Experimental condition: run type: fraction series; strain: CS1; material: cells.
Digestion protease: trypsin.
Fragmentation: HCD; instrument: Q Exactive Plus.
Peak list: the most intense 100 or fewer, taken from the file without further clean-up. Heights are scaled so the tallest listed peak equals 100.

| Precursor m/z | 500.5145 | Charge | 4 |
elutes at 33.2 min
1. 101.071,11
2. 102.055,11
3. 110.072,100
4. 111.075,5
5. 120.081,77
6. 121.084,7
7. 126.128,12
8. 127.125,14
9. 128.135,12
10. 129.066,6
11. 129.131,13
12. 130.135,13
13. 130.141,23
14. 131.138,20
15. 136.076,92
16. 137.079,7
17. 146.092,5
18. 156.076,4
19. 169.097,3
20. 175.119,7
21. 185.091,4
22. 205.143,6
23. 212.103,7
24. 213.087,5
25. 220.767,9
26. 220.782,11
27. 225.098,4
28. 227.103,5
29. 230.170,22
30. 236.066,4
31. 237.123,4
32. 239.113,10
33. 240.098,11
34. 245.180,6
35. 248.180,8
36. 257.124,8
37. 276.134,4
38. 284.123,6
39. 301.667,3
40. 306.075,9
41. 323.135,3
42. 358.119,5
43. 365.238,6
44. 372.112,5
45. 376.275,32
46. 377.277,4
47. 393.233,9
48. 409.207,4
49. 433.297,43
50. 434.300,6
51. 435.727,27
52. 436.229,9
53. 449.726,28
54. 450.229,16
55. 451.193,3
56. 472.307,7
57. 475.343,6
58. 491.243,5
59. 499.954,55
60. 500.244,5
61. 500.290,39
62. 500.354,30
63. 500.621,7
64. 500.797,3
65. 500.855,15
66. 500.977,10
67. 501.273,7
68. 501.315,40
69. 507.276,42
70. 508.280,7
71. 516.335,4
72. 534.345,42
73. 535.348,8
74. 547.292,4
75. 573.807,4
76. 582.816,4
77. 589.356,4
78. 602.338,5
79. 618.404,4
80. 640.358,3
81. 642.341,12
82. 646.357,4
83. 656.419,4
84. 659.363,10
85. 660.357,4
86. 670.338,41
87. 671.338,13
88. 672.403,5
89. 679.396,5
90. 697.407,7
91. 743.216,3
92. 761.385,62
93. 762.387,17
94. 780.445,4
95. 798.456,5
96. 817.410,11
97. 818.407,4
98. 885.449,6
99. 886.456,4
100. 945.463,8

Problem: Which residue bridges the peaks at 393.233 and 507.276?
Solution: Subtraction gives 114.043, which matches the residue mass of asparagine (N) (114.043).

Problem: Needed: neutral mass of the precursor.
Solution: Neutral mass = 4 × (m/z − 1.00728) = 1998.029 Da.

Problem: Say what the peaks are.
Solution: y1 +K[TMT6plex] (376.275), y2 +G (433.297), y3 +T (534.345), y4 +Y (697.407), y5 +T (798.456), b1 +[TMT6plex]-Y (393.233), b2 +N (507.276), b3 +Y (670.338), b4 +F (817.410), b5 +Q (945.463), y3-H2O (516.335), y4-H2O (679.396), y5-H2O (780.445), y8-H2O++ (582.816), a1 (365.238), a3 (642.341), internal-QQ (257.124), internal-FQ (276.134), Q immonium (101.071), F immonium (120.081), Y immonium (136.076), tag ion (230.170), reporter (126.128), reporter (127.125), reporter (128.135), reporter (129.131), reporter (130.135), reporter (130.141), reporter (131.138), F immonium isotope (121.084), Y immonium isotope (137.079), y1 isotope (377.277), y2 isotope (434.300), b2 isotope (508.280), y3 isotope (535.348), b3 isotope (671.338), b4 isotope (818.407)

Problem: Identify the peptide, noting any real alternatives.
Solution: [TMT6plex]-YNYFQQQTYTGK[TMT6plex]
Est. probability: 0.99

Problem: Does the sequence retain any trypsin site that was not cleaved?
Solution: No.

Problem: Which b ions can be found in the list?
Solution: b1, b2, b3, b4 and b5.

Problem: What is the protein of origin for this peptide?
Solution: 2Fe-2S iron-sulfur cluster binding domain-containing protein (E8L03_11880, A0ABX6NH41), residues 448 to 459; the same sequence is also encoded elsewhere (other genes: 1).